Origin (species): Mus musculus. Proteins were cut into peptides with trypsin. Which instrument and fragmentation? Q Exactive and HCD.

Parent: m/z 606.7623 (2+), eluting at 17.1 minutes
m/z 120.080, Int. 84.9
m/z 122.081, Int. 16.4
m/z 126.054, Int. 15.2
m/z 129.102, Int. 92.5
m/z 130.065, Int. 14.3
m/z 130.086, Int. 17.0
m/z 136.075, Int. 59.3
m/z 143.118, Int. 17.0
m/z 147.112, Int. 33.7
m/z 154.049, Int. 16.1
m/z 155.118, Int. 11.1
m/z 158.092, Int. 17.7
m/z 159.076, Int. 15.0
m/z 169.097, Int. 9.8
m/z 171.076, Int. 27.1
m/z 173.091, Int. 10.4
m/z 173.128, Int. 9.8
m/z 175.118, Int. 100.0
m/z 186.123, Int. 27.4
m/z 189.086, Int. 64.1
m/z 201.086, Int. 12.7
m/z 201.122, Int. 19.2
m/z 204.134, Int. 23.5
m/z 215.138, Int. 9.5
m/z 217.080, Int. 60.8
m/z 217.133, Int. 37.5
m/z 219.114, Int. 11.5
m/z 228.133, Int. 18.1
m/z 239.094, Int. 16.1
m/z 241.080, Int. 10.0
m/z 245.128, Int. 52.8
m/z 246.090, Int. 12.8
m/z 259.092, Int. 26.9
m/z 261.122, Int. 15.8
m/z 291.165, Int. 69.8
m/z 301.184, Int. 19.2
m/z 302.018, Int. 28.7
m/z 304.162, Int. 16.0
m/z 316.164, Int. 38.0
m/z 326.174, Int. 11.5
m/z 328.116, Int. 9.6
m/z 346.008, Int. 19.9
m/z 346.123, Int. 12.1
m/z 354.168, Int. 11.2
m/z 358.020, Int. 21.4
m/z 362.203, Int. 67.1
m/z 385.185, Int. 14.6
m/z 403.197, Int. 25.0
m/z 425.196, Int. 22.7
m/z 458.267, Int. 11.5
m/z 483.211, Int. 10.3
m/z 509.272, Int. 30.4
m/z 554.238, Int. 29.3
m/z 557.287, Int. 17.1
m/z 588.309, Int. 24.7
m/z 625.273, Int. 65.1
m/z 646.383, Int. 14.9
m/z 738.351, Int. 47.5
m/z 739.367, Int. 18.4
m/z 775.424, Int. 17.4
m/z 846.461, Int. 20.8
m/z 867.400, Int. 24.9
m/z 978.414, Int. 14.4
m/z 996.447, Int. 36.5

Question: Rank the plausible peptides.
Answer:
  SEEELAECFR (99%)

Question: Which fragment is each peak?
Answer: y1 +R = 175.12; y3 +CF = 425.20; y4 +E = 554.24; y5 +A = 625.27; y6 +L = 738.35; y7 +E = 867.40; y8 +E = 996.45; b2 +SE = 217.08; b3 +E = 346.12; y1-NH3 = 158.09; b3-H2O = 328.12; a2 = 189.09; imm F = 120.08